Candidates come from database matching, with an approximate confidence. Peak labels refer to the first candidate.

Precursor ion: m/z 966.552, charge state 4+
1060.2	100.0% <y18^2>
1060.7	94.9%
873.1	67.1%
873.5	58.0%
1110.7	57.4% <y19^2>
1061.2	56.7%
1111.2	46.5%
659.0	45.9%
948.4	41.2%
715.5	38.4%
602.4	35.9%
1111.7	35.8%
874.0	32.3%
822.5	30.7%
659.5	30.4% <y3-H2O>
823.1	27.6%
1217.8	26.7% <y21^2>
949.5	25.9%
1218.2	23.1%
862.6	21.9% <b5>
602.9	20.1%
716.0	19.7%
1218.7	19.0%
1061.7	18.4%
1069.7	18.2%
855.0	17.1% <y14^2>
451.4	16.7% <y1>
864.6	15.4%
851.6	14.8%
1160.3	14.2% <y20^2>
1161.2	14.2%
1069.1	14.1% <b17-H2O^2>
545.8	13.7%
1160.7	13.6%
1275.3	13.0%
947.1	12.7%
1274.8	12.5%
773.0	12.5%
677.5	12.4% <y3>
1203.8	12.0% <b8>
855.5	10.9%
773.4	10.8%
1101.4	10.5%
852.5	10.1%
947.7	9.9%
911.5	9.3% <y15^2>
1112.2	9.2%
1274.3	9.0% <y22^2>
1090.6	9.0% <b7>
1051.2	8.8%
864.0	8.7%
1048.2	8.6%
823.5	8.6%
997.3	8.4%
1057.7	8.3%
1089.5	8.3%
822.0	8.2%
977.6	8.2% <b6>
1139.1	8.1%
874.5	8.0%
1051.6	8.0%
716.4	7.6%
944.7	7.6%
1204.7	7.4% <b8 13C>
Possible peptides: {"[+304.2054]-SENVQDLLLLDVTPLSLGIETAGGVM[+15.9949]TVLIK[+304.2054]": "high"}
Matched intensity: 26%
Cleavages seen: 13 of 30
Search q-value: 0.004
From protein: Heat shock cognate 71 kDa protein (Hspa8, P63017)
Measured neutral mass: 3862.179 Da

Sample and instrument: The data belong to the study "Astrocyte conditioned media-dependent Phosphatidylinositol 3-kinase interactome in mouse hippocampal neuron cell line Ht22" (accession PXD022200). Origin (species): Mus musculus. Experimental condition: strain: Ht22; material: cells; extract: PI3K p85 immunoprecipitate; mixed channels: astrocyte conditioned media x3, cell-free media x3, blocking-peptide negative control. Digestion protease: trypsin. Measured on Orbitrap Fusion (CID). Fragment m/z values are accurate only to about 0.5.